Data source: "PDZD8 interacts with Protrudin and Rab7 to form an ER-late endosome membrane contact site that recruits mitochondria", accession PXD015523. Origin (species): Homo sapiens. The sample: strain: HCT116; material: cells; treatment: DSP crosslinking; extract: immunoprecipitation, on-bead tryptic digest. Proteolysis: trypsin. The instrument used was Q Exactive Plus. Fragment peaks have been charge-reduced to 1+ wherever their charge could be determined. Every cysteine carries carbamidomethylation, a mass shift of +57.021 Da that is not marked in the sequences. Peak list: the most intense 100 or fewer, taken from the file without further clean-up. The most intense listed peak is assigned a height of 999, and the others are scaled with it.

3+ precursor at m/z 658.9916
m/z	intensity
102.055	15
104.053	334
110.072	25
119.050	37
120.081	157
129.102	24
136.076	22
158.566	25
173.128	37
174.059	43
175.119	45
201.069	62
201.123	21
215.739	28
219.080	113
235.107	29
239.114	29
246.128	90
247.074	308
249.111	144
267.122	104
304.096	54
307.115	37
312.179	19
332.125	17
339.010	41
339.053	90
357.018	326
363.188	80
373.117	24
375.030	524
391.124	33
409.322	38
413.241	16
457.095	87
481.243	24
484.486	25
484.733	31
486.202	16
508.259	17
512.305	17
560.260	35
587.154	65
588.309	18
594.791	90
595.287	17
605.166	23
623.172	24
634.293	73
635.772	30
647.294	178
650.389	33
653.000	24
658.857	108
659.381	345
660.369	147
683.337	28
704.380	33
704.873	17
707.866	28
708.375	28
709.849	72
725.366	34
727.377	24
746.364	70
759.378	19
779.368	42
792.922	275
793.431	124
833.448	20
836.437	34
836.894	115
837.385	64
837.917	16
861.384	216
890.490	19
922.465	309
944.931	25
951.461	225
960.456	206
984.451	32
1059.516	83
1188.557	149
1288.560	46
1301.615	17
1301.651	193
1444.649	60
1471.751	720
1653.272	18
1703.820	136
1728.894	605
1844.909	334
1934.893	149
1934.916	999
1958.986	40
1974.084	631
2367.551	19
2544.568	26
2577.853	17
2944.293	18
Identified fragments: y1 +R 175.119, y2 +H 312.179, y4 +TM[+15.9949] 560.260, y5 +S 647.294, y6 +V 746.364, y7 +D 861.384, y8 +V 960.456, y9 +V 1059.516, y10 +E 1188.557, y10^2+ 594.791, y11 +I 1301.651, y12^2+ +L 707.866, y13 +G 1471.751, y14^2+ +L 792.922, y15^2+ +S 836.437, y16 +G 1728.894, y17^2+ +D 922.465, b2 +MD 247.074, b3 +G 304.096, b4 +S 391.124, y13-H2O^2+ 727.377, b4-H2O 373.117, b5-H2O 486.202, a2 219.080, prec-H2O^3+ 653.000, int SL-CO 173.128, int SL 201.123, int GLIE 413.241, immonium E 102.055, immonium M 104.053, immonium H 110.072, y10^2+ 13C 595.287
Candidate: MDGSLGLIEVVDVSTM[+15.9949]HR [high]
PTMs: oxidation on M16; Chemical formula: C82H139N23O29S2; Calculated mass: 1973.9550 Da; Mass error: -1.1 ppm; Matched intensity: 40%; Protein match: Probable E3 ubiquitin-protein ligase HERC1 (HERC1, Q15751); Location: 3555-3572; Protein's organism: Homo sapiens; Measured neutral mass: 1973.953 Da; Order not fixed by the main ion series: T15-M16